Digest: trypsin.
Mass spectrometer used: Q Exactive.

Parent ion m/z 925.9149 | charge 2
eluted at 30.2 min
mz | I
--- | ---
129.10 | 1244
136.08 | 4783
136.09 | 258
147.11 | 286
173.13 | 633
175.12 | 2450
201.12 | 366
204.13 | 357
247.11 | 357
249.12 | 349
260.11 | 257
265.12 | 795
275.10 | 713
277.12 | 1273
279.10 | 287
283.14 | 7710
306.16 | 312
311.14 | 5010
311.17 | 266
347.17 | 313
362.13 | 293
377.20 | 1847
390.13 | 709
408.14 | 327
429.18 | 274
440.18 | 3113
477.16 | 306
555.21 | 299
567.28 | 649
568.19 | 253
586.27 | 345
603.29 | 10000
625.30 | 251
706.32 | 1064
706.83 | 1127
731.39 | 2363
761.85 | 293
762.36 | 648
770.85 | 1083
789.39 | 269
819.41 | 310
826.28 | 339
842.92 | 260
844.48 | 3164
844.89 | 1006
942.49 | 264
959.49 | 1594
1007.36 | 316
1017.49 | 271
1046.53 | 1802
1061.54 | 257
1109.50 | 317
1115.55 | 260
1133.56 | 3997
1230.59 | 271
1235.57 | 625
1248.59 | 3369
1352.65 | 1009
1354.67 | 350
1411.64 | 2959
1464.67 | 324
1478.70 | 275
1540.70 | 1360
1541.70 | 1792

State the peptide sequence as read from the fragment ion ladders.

With m/z 925.9149 and charge 2+, the precursor has a neutral mass of 1849.815 Da.

For the y series, read from the C-terminus and start from water plus a proton (19.018):
y1 175.12: +156.10 = R
y2 306.16: +131.04 = M
y3 377.20: +71.04 = A
y5 603.29: +226.09 = maybe E + P; order not shown
y6 731.39: +128.10 = K
y7 844.48: +113.09 = L/I
y8 959.49: +115.01 = D
y9 1046.53: +87.04 = S
y10 1133.56: +87.03 = S
y11 1248.59: +115.03 = D
y12 1411.64: +163.05 = Y
y13 1540.70: +129.06 = E
The whole peptide (MH+) lies 310.12 above the last y ion, matching maybe F + Y; order not shown

b ladder (N-terminus first), start = proton (1.007):
b2 311.14: +310.13 = maybe F + Y; order not shown
b3 440.18: +129.04 = E
b? 1007.36: +567.18 = a gap that this step does not resolve

Putting the steps together: [310.13]EYDSSDLK[226.09]AMR. This is not a full sequence. L stands for leucine or isoleucine, which have the same mass.

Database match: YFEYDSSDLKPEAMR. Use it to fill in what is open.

- YF: calculated 310.132, observed 310.13
- PE: calculated 226.095, observed 226.09
The peptide's calculated mass is 1849.819 Da.

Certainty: high
Matched peaks:
y1 +R	175.12
y2 +M	306.16
y3 +A	377.20
y5 +PE	603.29
y6 +K	731.39
y7 +L	844.48
y8 +D	959.49
y9 +S	1046.53
y10 +S	1133.56
y10^2	567.28
y11 +D	1248.59
y12 +Y	1411.64
y12^2	706.32
y13 +E	1540.70
y13^2	770.85
b2 +YF	311.14
b3 +E	440.18
b8	1007.36
y5-17	586.27
y10-18	1115.55
y11-18	1230.59
y13-18^2	761.85
a2	283.14
int(FE-28)	249.12
int(FE)	277.12
int(YD)	279.10
int(EYD-18)	390.13
int(EYD)	408.14
int(PEAM)	429.18
int(FEYD)	555.21
Imm-Y	136.08
y12^2 13C	706.83
y13 13C	1541.70